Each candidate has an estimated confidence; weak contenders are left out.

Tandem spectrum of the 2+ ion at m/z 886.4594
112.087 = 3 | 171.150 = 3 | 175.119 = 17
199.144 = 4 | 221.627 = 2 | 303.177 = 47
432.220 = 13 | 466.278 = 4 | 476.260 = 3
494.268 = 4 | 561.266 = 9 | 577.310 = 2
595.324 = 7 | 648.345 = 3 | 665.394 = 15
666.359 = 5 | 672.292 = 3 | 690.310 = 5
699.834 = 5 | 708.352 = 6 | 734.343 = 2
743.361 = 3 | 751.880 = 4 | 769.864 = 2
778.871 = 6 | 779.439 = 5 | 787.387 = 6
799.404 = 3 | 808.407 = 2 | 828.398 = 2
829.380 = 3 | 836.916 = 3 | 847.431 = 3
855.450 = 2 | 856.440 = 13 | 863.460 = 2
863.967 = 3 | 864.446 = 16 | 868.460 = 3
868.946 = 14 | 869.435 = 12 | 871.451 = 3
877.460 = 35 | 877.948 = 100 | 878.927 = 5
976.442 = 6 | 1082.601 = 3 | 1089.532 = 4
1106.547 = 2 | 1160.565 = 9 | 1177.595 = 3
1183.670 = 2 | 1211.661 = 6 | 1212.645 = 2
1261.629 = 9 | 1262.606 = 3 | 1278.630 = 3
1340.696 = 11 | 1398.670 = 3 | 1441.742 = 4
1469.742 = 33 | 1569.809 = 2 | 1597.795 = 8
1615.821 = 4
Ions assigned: 175.12 (y1 +R) | 303.18 (y2 +Q) | 432.22 (y3 +E) | 561.27 (y4 +E) | 690.31 (y5 +E) | 1106.55 (y8 +IFR) | 1177.60 (y9 +A) | 1278.63 (y10 +T) | 708.35 (y11^2 +H) | 751.88 (y12^2 +S) | 787.39 (y13^2 +A) | 836.92 (y14^2 +V) | 199.14 (b2 +VV) | 494.27 (b5 +ASH) | 595.32 (b6 +T) | 666.36 (b7 +A) | 779.44 (b8 +I) | 1082.60 (b10 +FR) | 1211.66 (b11 +E) | 1340.70 (b12 +E) | 1469.74 (b13 +E) | 1597.80 (b14 +Q) | 799.40 (b14^2) | 672.29 (y5-18) | 828.40 (y6-18) | 829.38 (y6-17) | 976.44 (y7-17) | 1089.53 (y8-17) | 1160.57 (y9-17) | 1261.63 (y10-17) | 1398.67 (y11-17) | 699.83 (y11-17^2) | 743.36 (y12-17^2) | 778.87 (y13-17^2) | 476.26 (b5-18) | 577.31 (b6-18) | 648.35 (b7-18) | 171.15 (a2) | 466.28 (a5) | 1441.74 (a13) | 1569.81 (a14) | 877.46 (prec-18^2) | 877.95 (prec-17^2) | 112.09 (imm. R-17)
Call: VVASHTAIFREEEQR (very strong, 99%)
Formula: C76H122N24O25
Precursor mass error: +1.7 ppm
Share of listed intensity explained: 79%
Protein: Small ribosomal subunit protein bS1 (Celly_0178, F0RGI8)
Species: Cellulophaga lytica
Neutral mass: 1770.904 Da

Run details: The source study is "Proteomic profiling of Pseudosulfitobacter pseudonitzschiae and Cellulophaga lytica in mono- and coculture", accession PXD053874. Species listed for the study: Cellulophaga lytica and Pseudosulfitobacter pseudonitzschiae. Proteins were cut into peptides with trypsin. These are HCD spectra acquired on Orbitrap Exploris 480.